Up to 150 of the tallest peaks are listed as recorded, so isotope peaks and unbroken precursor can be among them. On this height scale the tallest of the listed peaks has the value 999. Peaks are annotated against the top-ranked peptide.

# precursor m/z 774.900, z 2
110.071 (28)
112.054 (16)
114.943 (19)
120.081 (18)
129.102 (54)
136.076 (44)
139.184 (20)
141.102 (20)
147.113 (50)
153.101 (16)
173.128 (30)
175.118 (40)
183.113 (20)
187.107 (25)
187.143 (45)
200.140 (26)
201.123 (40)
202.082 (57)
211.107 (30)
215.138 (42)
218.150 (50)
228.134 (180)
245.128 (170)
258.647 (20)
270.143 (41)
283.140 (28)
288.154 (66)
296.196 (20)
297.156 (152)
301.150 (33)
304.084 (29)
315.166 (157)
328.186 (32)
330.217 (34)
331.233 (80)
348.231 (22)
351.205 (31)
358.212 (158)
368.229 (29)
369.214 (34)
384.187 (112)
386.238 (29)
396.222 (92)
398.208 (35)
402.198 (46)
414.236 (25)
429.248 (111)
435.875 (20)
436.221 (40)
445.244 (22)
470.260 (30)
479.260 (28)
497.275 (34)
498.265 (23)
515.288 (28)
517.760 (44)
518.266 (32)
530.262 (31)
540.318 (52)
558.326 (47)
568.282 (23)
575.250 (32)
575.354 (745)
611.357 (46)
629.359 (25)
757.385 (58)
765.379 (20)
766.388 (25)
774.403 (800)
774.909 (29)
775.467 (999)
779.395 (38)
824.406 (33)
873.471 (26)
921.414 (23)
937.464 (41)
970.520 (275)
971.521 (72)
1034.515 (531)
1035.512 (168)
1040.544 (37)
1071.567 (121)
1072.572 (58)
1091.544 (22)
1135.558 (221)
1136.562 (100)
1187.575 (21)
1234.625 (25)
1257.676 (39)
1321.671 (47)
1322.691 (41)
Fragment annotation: 147.113 = y1, 218.150 = y2, 436.221 = y4, 779.395 = y7, 937.464 = y9, 1034.515 = y10, 517.760 = y10 2+, 1135.558 = y11, 568.282 = y11 2+, 1234.625 = y12, 1321.671 = y13, 228.134 = b2, 315.166 = b3, 414.236 = b4, 515.288 = b5, 129.102 = y1-H2O, 201.123 = y2-NH3, 873.471 = y9-CH4SO, 970.520 = y10-CH4SO, 1071.567 = y11-CH4SO, 211.107 = b2-NH3, 297.156 = b3-H2O, 396.222 = b4-H2O, 497.275 = b5-H2O, 200.140 = a2, 386.238 = a4, 766.388 = p-NH3 2+, 270.143 = int. SVT-H2O, 283.140 = int. NSV-H2O, 288.154 = int. SVT, 301.150 = int. NSV, 402.198 = int. NSVT, 470.260 = int. PSATL, 518.266 = y10 2+ M+1, 971.521 = y10-CH4SO M+1, 1035.512 = y10 M+1, 1072.572 = y11-CH4SO M+1, 1136.562 = y11 M+1
Sequences that fit:
- INSVTPSATLEM(ox)AAK [99%]
PTMs: oxidation on M12
Elemental formula: C65H113N17O24S
Calculated monoisotopic mass: 1547.7865 Da
Share of listed intensity explained: 40%

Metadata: Species: Maribacter sp. MAR_2009_72. Sample conditions: strain: MAR_2009_72 (DSM 29384); material: cells; medium: HaHa_100V with 0.3 g/L casamino acids; treatment: galactose; dose: 2 g/L; time: harvest at OD600 0.25. The sample was digested using trypsin. MS2 spectra: HCD, acquired on Q Exactive HF.